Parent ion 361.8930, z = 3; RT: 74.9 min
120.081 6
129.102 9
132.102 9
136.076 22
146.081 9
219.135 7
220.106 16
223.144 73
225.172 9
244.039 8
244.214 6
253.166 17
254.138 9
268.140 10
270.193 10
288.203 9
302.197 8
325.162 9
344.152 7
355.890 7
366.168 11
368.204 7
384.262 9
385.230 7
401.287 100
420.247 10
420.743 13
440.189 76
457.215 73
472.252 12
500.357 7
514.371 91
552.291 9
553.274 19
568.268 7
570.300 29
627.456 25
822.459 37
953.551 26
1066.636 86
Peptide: QRGDLIRIL
Est. probability: 0.98
Other possibilities: n/a
Modified residues: none
Elemental formula: C47H86N16O13
Precursor mass error: +1.1 ppm
Matched intensity: 59%
Cleavages seen: 5 of 8
Source protein: Src kinase-associated phosphoprotein 1 (SKAP1, Q86WV1)
Neutral mass: 1082.657 Da
Order not shown by the fragments: Q1-D4
Assigned peaks: 132.102 is y1+; 220.106 is b4-H2O++; 268.140 is b2-NH3+; 270.193 is int IR; 325.162 is b3-NH3+; 355.890 is p-H2O+++; 384.262 is y3-NH3+; 401.287 is y3+; 420.247 is b7++; 440.189 is b4-NH3+; 457.215 is b4+; 514.371 is y4+; 552.291 is b5-H2O+; 553.274 is b5-NH3+; 570.300 is b5+; 627.456 is y5+; 822.459 is b7-NH3+

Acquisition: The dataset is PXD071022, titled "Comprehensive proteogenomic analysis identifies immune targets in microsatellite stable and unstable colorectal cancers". Sample: Homo sapiens. Experimental condition: material: primary tumor tissue (large intestine); clinical group: colorectal adenocarcinoma; extract: HLA class I peptides (W6/32 immunoprecipitation). The samples were not digested with a protease. For these measurements the instrument was Orbitrap Ascend.